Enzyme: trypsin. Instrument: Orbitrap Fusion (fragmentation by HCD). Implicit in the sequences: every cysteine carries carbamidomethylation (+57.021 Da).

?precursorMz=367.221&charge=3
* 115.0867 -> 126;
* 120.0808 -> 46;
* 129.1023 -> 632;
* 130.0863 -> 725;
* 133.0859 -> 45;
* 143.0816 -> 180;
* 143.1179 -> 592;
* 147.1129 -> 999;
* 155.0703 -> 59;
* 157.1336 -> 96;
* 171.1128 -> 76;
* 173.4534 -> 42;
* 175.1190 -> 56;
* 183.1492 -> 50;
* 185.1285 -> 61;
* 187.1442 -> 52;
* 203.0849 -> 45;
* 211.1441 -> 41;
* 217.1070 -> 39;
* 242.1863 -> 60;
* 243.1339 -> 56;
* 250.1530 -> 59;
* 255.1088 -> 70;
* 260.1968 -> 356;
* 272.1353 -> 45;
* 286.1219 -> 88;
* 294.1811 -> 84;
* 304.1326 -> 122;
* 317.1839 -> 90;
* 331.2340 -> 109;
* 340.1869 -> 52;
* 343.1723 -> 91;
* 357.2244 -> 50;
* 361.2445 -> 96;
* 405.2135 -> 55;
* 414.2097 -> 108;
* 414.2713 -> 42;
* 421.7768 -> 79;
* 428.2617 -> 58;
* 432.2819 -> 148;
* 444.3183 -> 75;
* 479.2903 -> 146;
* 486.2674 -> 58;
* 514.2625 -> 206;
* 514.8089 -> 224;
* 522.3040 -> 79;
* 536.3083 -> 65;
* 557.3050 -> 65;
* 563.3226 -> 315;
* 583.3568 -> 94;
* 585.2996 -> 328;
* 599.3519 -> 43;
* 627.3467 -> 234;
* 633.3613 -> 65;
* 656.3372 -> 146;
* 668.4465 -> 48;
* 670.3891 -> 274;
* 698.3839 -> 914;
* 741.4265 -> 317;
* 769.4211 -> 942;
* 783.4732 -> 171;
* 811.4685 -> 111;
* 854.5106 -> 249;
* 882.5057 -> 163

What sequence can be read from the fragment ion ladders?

The uncharged mass of the precursor at m/z 367.221 (3+) is 1098.641 Da.

From a start of water plus a proton (19.018), the y ions read from the C-terminal end:
y1 147.1129: +128.0951 = K
y2 260.1968: +113.0839 = L/I
y3 331.2340: +71.0372 = A
y4 444.3183: +113.0843 = L/I
Step from the final y ion to the whole peptide (MH+): 655.33 = a gap that this step does not resolve

b series from the N-terminal end, starting value H+ (1.007):
b2 143.0816: +142.0743 = a mass that would fit A + A
b4 414.2097: +271.1281 = a gap that fits D + R (order open)
b6 656.3372: +242.1275 = a gap that fits E + L/I, or K + N (order open)
b7 769.4211: +113.0839 = L/I
The last b ion falls 312.22 short of MH+ minus water, which corresponds to a mass that would fit R + R

Together the steps give [142.0743][271.1281][242.1275]LALK, with each open stretch written as its mass. L is written for L/I.

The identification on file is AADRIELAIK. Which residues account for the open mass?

AA weighs 142.074, for the gap of 142.0743.
DR weighs 271.128, for the gap of 271.1281.
IE weighs 242.127, for the gap of 242.1275.
The whole peptide comes to 1098.640 Da, against 1098.641 measured.

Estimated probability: 99%
Fragment matches: y1 at 147.1129; y2 at 260.1968; y3 at 331.2340; y4 at 444.3183; y7(2+) at 421.7768; y8(2+) at 479.2903; y9(2+) at 514.8089; b2 at 143.0816; b4 at 414.2097; b6 at 656.3372; b7 at 769.4211; y1-H2O at 129.1023; y1-NH3 at 130.0863; y2-H2O at 242.1863; a2 at 115.0867; a7 at 741.4265; int(ADR) at 343.1723; int(DRIE) at 514.2625